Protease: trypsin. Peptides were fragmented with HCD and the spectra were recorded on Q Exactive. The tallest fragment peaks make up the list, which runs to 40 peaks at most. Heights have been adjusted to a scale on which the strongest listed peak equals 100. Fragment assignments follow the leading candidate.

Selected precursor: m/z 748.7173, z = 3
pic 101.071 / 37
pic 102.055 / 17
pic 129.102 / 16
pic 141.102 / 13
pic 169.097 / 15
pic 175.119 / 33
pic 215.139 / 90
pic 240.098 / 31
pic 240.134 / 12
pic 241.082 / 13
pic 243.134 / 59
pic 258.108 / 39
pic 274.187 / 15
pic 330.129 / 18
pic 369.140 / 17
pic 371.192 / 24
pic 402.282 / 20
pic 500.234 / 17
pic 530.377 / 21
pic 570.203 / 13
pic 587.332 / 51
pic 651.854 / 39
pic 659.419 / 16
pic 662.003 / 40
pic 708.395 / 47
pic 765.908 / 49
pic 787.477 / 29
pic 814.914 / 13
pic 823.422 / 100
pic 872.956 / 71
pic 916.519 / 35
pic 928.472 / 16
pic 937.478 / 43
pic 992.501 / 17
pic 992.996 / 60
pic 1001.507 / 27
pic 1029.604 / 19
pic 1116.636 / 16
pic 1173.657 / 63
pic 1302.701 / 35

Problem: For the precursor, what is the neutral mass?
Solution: By the relation M = (m/z − 1.00728) × 3, M is 2243.130 Da.

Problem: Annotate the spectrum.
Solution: 175.119: y1; 274.187: y2; 402.282: y3; 530.377: y4; 659.419: y5; 787.477: y6; 916.519: y7; 1029.604: y8; 1116.636: y9; 1173.657: y10; 587.332: y10++; 1302.701: y11; 651.854: y11++; 708.395: y12++; 765.908: y13++; 823.422: y14++; 872.956: y15++; 937.478: y16++; 1001.507: y17++; 243.134: b2; 371.192: b3; 500.234: b4; 814.914: y14-NH3++; 928.472: y16-H2O++; 992.501: y17-H2O++; 992.996: y17-NH3++; 215.139: a2; 240.098: internal-EQ-H2O; 258.108: internal-EQ; 330.129: internal-VDD; 101.071: imm Q; 102.055: imm E

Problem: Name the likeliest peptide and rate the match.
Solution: LEQQ[Deamidated]VDDLEGSLEQEKKVR [very high]